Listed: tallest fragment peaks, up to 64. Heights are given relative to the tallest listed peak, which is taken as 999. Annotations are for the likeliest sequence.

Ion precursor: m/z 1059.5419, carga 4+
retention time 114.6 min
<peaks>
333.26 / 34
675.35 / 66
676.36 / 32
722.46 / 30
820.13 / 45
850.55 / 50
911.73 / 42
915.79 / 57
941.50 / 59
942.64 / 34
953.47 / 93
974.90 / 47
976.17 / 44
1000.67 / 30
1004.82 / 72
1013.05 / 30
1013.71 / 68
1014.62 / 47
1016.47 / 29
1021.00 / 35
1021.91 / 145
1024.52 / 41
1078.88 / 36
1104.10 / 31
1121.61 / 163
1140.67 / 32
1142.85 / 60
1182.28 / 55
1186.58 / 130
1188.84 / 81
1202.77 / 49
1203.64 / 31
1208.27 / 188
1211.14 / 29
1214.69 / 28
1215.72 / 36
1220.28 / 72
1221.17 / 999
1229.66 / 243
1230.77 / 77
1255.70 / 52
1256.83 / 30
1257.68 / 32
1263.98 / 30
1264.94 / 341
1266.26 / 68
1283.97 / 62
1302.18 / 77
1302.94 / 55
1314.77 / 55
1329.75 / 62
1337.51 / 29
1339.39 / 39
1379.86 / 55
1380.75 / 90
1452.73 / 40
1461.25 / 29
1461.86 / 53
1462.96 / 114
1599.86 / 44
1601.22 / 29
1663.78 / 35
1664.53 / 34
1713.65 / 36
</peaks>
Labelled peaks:
y6: 722.46
y7: 850.55
y8: 1013.71
y10: 1255.70
y17++: 1021.00
y22++: 1264.94
y24++: 1379.86
y25++: 1461.25
b11: 1314.77
y8 M+1: 1014.62
y10 M+1: 1256.83
Rank 1: GFQIMPHVQYIYTEASESLC[Carbamidomethyl]GVKLEVNKYQYLITGR
How sure: fairly high
Lower-ranked matches: n/a
PTMs: carbamidomethylation on C20
Chemical formula: C192H296N48O56S2
Precursor mass error: +3.6 ppm
Share of listed intensity explained: 16%
Cleavages seen: 8 of 35
Source protein: Metalloproteinase inhibitor 3 (TIMP3, P26652)
Location: 73-108

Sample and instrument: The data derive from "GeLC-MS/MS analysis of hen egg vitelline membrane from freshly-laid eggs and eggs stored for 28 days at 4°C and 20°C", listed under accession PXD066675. This sample is of Gallus gallus origin. The sample: strain: Lohmann Tradition laying hens; material: egg vitelline membrane; time: 0 days (freshly laid); treatment: none (freshly laid). Enzyme: trypsin. What were the spectra measured on? LTQ Orbitrap Velos. Fragment masses are of low resolution, good to about 0.5 m/z.